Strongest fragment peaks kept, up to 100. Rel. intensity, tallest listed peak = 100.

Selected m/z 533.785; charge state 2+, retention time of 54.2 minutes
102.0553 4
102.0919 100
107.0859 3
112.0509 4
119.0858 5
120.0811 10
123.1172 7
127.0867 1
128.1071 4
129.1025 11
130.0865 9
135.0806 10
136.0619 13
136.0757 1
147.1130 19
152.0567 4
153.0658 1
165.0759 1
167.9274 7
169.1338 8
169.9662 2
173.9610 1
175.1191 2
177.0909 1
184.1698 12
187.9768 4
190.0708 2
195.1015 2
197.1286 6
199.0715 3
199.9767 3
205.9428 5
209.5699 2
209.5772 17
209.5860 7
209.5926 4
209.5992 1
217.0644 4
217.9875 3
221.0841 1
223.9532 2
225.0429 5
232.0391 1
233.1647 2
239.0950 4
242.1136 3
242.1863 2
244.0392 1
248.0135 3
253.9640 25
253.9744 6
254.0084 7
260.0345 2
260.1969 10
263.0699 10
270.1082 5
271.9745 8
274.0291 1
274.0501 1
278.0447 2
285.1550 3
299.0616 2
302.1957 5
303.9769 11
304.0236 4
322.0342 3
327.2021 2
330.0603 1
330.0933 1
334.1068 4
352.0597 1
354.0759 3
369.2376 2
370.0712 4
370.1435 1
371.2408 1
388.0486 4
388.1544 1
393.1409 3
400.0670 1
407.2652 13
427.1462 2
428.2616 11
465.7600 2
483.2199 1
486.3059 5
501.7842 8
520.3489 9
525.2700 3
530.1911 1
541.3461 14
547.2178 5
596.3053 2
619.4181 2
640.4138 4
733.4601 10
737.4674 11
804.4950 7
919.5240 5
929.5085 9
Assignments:
| m/z | ion |
|---|---|
| 120.0811 | imm F |
| 129.1025 | y1-H2O+ |
| 130.0865 | y1-NH3+ |
| 147.1130 | y1+ |
| 199.0715 | b2-CH4SO+ |
| 242.1863 | y2-H2O+ |
| 260.1969 | y2+ |
| 263.0699 | b2+ |
| 270.1082 | b3-CH4SO+ |
| 334.1068 | b3+ |
| 407.2652 | y3+ |
| 483.2199 | b5-CH4SO+ |
| 501.7842 | prec-CH4SO++ |
| 520.3489 | y4+ |
| 525.2700 | prec-NH3++ |
| 530.1911 | b5-NH3+ |
| 547.2178 | b5+ |
| 596.3053 | b6-CH4SO+ |
| 619.4181 | y5+ |
| 733.4601 | y6+ |
| 804.4950 | y7+ |
| 919.5240 | y8+ |
Proposed sequence: M(+15.99)DANVLFLK
Probability: 0.99
Modifications: oxidation on M1 | Calculated monoisotopic mass: 1065.5529 Da | Share of listed intensity explained: 25% | Cleavages seen: 8 of 8 | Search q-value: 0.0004 | Species: Mus musculus

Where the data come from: This one is from Mus musculus. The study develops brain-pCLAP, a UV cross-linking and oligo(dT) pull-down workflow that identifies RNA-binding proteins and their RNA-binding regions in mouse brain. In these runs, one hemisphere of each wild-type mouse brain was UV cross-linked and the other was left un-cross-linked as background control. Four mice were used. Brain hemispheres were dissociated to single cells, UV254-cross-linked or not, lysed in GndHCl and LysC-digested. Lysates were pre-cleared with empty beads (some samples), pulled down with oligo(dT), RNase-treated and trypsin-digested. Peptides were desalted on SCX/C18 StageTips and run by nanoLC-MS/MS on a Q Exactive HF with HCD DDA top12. Conditions of this sample: material: brain hemisphere dissociated cells; genotype: wild type (R6/2 littermate); treatment: not cross-linked; extract: oligo(dT) pull-down of RNA-bound peptides; method: Q Exactive HF, C18 nanoLC, DDA. Protease for the digest: trypsin. The peptide ions were fragmented by HCD.